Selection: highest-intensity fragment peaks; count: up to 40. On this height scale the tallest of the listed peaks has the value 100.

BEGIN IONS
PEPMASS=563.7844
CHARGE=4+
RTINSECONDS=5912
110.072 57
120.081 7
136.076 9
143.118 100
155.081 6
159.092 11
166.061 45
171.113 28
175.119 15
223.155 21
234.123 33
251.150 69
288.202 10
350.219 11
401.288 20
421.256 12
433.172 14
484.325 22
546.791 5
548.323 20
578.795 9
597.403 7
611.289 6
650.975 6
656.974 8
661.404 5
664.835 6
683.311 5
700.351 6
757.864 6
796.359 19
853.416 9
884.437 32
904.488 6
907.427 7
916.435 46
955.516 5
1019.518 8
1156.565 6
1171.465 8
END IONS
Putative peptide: AVIHPGYDAATHDQDIM(ox)LLR
Probability correct: 99%
Monoisotopic mass: 2251.1056 Da | Intensity explained: 84% | Bonds covered: 14 of 19 | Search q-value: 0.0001 | Protein: Kallikrein-6 isoform A preproprotein (KLK6, F6XIP4) | Organism: Macaca mulatta | Measured neutral mass: 2251.108 Da | Residues whose order the peaks leave open: A1-V2, P5-Y7, A10-T11, Q14-D15
Explained peaks: 175.119 (y1), 288.202 (y2), 401.288 (y3), 548.323 (y4), 661.404 (y5), 904.488 (y7), 1019.518 (y8), 1156.565 (y9), 578.795 (y9++), 664.835 (y11++), 700.351 (y12++), 757.864 (y13++), 916.435 (y16++), 611.289 (y16+++), 656.974 (y17+++), 171.113 (b2), 421.256 (b4), 853.416 (b8), 796.359 (b15++), 484.325 (y4-CH4SO), 597.403 (y5-CH4SO), 955.516 (y8-CH4SO), 546.791 (y9-CH4SO++), 884.437 (y16-CH4SO++), 907.427 (y16-H2O++), 143.118 (a2), 155.081 (int(PG)), 223.155 (int(IH-CO)), 251.150 (int(IH)), 350.219 (int(VIH)), 433.172 (int(PGYD)), 110.072 (imm(H)), 136.076 (imm(Y))

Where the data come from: The sample material stems from Macaca mulatta. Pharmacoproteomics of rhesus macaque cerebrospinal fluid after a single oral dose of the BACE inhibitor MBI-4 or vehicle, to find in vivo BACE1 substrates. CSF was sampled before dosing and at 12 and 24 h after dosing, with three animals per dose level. Recorded for this sample: material: cerebrospinal fluid. The peptides come from proteins digested with trypsin. The spectra come from Q Exactive, and fragmentation was by HCD.